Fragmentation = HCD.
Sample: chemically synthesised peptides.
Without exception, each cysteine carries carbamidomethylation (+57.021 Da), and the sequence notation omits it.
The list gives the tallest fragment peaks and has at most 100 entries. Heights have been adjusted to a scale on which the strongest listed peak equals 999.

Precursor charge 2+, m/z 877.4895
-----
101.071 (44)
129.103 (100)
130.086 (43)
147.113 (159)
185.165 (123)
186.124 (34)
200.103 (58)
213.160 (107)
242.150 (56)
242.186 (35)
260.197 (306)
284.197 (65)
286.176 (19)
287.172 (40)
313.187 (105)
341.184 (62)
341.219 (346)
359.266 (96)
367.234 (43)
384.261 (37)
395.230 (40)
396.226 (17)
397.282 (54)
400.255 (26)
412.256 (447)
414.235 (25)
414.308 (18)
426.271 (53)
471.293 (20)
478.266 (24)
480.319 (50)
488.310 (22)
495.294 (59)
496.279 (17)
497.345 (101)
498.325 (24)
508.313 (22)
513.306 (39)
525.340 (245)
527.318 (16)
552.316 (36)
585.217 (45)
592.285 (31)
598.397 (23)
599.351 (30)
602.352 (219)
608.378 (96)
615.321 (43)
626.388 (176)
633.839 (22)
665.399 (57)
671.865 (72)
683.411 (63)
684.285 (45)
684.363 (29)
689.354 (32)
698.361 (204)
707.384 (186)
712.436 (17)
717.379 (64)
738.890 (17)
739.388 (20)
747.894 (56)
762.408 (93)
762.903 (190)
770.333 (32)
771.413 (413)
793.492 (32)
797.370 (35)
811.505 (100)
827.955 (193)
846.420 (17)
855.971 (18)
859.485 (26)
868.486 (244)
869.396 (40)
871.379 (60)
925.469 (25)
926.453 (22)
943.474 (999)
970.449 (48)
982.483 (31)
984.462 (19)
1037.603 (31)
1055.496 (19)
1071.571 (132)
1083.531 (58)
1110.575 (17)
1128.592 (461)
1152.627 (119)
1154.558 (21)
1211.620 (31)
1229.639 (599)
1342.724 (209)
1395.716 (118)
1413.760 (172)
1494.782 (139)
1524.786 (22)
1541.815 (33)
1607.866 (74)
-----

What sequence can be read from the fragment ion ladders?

With m/z 877.4895 and charge 2+, the precursor has a neutral mass of 1752.964 Da.

Series: y; read from: C-terminus; start: water plus a proton (19.018):
y1 147.113: +128.095 = K
y2 260.197: +113.084 = L/I
y3 359.266: +99.069 = V
y4 488.310: +129.044 = E
y5 602.352: +114.042 = N
y6 717.379: +115.027 = D
y7 846.420: +129.041 = E
y8 943.474: +97.054 = P
y9 1071.571: +128.097 = K
y10 1128.592: +57.021 = G
y11 1229.639: +101.047 = T
y12 1342.724: +113.085 = L/I
y13 1413.760: +71.036 = A
y14 1541.815: +128.055 = Q
From the last y ion to the intact peptide (MH+): 212.16 = tentatively L/I + V, order unknown

The b ladder begins at 1.007 (a proton) and is read from the N-terminus:
b2 213.160: +212.153 = tentatively L/I + V, order unknown
b3 341.219: +128.059 = Q
b4 412.256: +71.037 = A
b5 525.340: +113.084 = L/I
b6 626.388: +101.048 = T
b7 683.411: +57.023 = G
b8 811.505: +128.094 = K
b10 1037.603: +226.098 = tentatively E + P, order unknown
b11 1152.627: +115.024 = D
b13 1395.716: +243.089 = tentatively D + Q, or E + N, or G + W, order unknown
b14 1494.782: +99.066 = V
b15 1607.866: +113.084 = L/I
The whole peptide (MH+ - H2O) lies 128.10 above the last b ion, matching K

Putting the steps together: <212.153>QALTGKPEDNEVLK. This is not a full sequence. L stands for leucine or isoleucine, which have the same mass.

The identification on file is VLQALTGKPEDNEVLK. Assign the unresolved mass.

212.153 Da is VL, whose residues add up to 212.152.
Its calculated mass is 1752.962 Da, and the precursor gives 1752.964.

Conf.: 0.99
Identified fragments:
101.071,Imm-Q
129.103,y1-H2O
130.086,y1-NH3
147.113,y1
185.165,a2
186.124,internal-GK
200.103,internal-QA
213.160,b2
242.150,internal-LQ
242.186,y2-H2O
260.197,y2
286.176,internal-ALT
287.172,internal-TGK
313.187,internal-LQA
341.219,b3
359.266,y3
384.261,a4
395.230,b4-NH3
400.255,internal-LTGK
412.256,b4
414.235,internal-QALT
426.271,internal-LQAL
488.310,y4
497.345,a5
508.313,b5-NH3
525.340,b5
585.217,internal-PEDNE
598.397,a6
602.352,y5
608.378,b6-H2O
615.321,y11(2+)
626.388,b6
633.839,b12(2+)
665.399,b7-H2O
671.865,y12(2+)
683.411,b7
684.285,internal-PEDNEV
689.354,b13-H2O(2+)
698.361,b13(2+)
707.384,y13(2+)
717.379,y6
738.890,b14-H2O(2+)
739.388,b14-NH3(2+)
747.894,b14(2+)
762.408,y14-H2O(2+)
762.903,y14-NH3(2+)
771.413,y14(2+)
793.492,b8-H2O
811.505,b8
827.955,y15(2+)
846.420,y7
868.486,parent-H2O(2+)
925.469,y8-H2O
926.453,y8-NH3
943.474,y8
1037.603,b10
1071.571,y9
1110.575,y10-H2O
1128.592,y10
1152.627,b11
1211.620,y11-H2O
1229.639,y11
1342.724,y12
1395.716,b13
1413.760,y13
1494.782,b14
1524.786,y14-NH3
1541.815,y14
1607.866,b15